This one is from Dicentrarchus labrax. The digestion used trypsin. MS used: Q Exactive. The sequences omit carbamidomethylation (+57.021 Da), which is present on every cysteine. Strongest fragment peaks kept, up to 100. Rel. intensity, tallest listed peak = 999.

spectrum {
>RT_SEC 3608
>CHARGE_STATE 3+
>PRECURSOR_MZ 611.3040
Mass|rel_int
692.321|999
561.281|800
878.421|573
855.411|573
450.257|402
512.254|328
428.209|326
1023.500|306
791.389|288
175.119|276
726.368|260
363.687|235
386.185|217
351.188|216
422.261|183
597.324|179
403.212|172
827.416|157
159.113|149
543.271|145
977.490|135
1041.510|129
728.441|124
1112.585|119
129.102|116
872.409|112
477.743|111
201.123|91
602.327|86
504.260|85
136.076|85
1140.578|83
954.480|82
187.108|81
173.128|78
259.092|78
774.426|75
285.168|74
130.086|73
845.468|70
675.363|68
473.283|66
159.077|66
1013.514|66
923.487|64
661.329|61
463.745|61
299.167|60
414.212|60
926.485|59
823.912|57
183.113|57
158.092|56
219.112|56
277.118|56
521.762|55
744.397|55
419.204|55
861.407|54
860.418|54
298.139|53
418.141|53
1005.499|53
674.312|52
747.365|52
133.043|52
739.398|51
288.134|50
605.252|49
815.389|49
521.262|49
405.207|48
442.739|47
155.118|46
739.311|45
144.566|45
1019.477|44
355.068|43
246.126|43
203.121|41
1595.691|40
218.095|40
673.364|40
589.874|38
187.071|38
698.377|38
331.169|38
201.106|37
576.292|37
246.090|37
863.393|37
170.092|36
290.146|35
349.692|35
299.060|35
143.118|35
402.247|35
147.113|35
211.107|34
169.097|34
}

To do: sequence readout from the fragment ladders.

The precursor at m/z 611.3040 with charge 3+ has a neutral mass of 1830.890 Da.

From a start of water plus a proton (19.018), the y ions read from the C-terminal end:
y1 175.119: +156.101 = R
y3 403.212: +228.093 = perhaps D + L/I, or E + V, or M + P, or N + N (order unknown)
y4 504.260: +101.048 = T
y5 561.281: +57.021 = G
y6 692.321: +131.040 = M
y7 791.389: +99.068 = V
y8 878.421: +87.032 = S
y9 977.490: +99.069 = V
Taking the last y ion from MH+ leaves 854.41 = an unresolved gap

b ions in order from the N-terminus, measured from a proton (1.007):
b? 351.188: +350.181 = an unresolved gap
b? 450.257: +99.069 = V
b? 597.324: +147.067 = F
b? 726.368: +129.044 = E
b? 855.411: +129.043 = E
b? 954.480: +99.069 = V
b? 1041.510: +87.030 = S
b? 1140.578: +99.068 = V

From these steps alone: {350.181}VFEEVSVMGT{228.093}R.

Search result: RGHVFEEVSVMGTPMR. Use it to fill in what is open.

350.181 Da is RGH, whose residues add up to 350.181.
228.093 Da is PM, whose residues add up to 228.093.
The peptide's calculated mass is 1830.887 Da.

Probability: 99%
Identified fragments: 158.092 y1-NH3, 159.077 GT internal, 159.113 VS-CO internal, 169.097 VS-H2O internal, 175.119 y1, 187.108 VS internal, 259.092 EE internal, 277.118 FE internal, 299.167 b5²⁺, 351.188 b3, 363.687 b6²⁺, 386.185 y3-NH3, 403.212 y3, 419.204 b7-H2O²⁺, 422.261 a4, 428.209 b7²⁺, 450.257 b4, 477.743 b8²⁺, 504.260 y4, 512.254 b9-H2O²⁺, 521.262 b9²⁺, 521.762 b9²⁺+i, 543.271 y5-H2O, 561.281 y5, 597.324 b5, 674.312 y6-H2O, 692.321 y6, 698.377 a6, 726.368 b6, 791.389 y7, 827.416 a7, 855.411 b7, 860.418 y8-H2O, 878.421 y8, 926.485 a8, 954.480 b8, 977.490 y9, 1013.514 a9, 1023.500 b9-H2O, 1041.510 b9, 1112.585 a10, 1140.578 b10